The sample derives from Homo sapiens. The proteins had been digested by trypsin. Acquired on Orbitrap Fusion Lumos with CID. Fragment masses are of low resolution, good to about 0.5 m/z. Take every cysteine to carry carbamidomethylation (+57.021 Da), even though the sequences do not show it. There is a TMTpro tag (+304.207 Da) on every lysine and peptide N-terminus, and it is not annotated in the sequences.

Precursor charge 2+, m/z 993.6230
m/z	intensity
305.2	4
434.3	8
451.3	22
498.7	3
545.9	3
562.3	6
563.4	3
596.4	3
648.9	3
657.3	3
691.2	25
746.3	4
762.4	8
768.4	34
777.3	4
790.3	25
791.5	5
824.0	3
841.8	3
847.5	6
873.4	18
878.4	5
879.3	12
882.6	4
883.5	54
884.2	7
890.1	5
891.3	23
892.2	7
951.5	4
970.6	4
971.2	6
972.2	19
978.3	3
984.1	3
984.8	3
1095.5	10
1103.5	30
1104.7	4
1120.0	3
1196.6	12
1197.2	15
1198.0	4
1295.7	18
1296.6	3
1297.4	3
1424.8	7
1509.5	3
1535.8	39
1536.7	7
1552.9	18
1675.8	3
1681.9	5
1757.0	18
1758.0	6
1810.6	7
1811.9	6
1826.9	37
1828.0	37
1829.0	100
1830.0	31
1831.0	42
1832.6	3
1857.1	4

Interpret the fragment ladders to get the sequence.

Precursor record: m/z 993.6230 | charge 2+ | neutral mass 1985.231 Da.

y series, read from the C-terminus, starting from water plus a proton (19.018):
y1 451.3: +432.3 = K(+304.21)
y2 883.5: +432.2 = K(+304.21)
y4 1095.5: +212.0 = a gap that fits D + P, or L/I + V (order open)
y5 1196.6: +101.1 = T
y6 1295.7: +99.1 = V
y7 1424.8: +129.1 = E
y8 1552.9: +128.1 = Q
Gap from the last y ion to MH+: 433.3 = E with the terminal +304.21

Take a proton (1.007) as the start and read the b series from the N-terminus:
b2 562.3: +561.3 = a gap that fits A + W, or C(+57.02) + P, or E + Q, or R + T, after taking off the terminal +304.21 (order open)
b3 691.2: +128.9 = E
b4 790.3: +99.1 = V
b5 891.3: +101.0 = T
b7 1103.5: +212.2 = a gap that fits D + P, or L/I + V (order open)
b8 1535.8: +432.3 = K(+304.21)
Beyond the last b ion, up to the whole peptide (MH+, less water): 432.4 = K(+304.21)

Partial sequence: EQEVT[212.2]KK.

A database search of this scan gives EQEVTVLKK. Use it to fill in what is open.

- VL: calculated 212.152, observed 212.2
The peptide's calculated mass is 1985.234 Da.

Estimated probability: 0.99
Annotation: y1 = 451.3, y2 = 883.5, y4 = 1095.5, y5 = 1196.6, y6 = 1295.7, y7 = 1424.8, y8 = 1552.9, b2 = 562.3, b3 = 691.2, b4 = 790.3, b5 = 891.3, b7 = 1103.5, b8 = 1535.8, b8^2 = 768.4, b5-H2O = 873.4, b1 or y1-NH3 = 434.3, b2 iso1 = 563.4, b5 iso1 = 892.2, y6 iso1 = 1296.6, b8 iso1 = 1536.7